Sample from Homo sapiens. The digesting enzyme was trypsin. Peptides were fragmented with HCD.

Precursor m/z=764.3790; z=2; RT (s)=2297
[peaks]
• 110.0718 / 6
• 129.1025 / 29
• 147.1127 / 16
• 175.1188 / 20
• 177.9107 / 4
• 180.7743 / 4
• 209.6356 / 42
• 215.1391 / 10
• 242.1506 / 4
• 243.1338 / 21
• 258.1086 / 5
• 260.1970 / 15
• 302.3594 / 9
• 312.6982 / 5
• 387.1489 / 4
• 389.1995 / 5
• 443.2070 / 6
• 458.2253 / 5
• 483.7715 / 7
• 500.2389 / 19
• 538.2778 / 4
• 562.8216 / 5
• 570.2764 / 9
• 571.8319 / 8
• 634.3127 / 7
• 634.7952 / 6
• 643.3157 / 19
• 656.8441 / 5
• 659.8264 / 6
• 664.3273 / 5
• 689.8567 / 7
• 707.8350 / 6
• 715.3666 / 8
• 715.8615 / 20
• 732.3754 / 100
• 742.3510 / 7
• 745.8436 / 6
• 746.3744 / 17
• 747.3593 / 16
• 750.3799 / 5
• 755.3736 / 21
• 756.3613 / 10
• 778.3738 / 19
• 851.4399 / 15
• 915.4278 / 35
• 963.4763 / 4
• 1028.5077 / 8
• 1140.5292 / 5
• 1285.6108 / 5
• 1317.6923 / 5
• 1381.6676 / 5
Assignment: LEEQLHNEM[Oxidation]QLK
How sure: confident
Alternatives: nothing close
Modified residues: oxidation on M9; Formula: C64H106N18O23S; Mass error: +2.3 ppm; Intensity explained: 63%; Backbone bonds with an ion: 8 of 11; Taxon: Homo sapiens; Precursor neutral mass: 1526.743 Da
Fragment ions: 110.07 = Imm-H; 129.10 = y1-18; 147.11 = y1; 215.14 = a2; 242.15 = int QL; 243.13 = b2; 258.11 = int EQ; 260.20 = y2; 387.15 = int EEQ; 458.23 = y7^2; 500.24 = b4; 570.28 = y9-17^2; 634.31 = y10-18^2; 634.80 = y10-17^2; 643.32 = y10^2; 664.33 = y5; 707.84 = y11^2; 732.38 = b6-18; 750.38 = b6; 755.37 = p-18^2; 778.37 = y6; 851.44 = y7-64; 915.43 = y7; 1028.51 = y8; 1285.61 = y10; 1381.67 = b11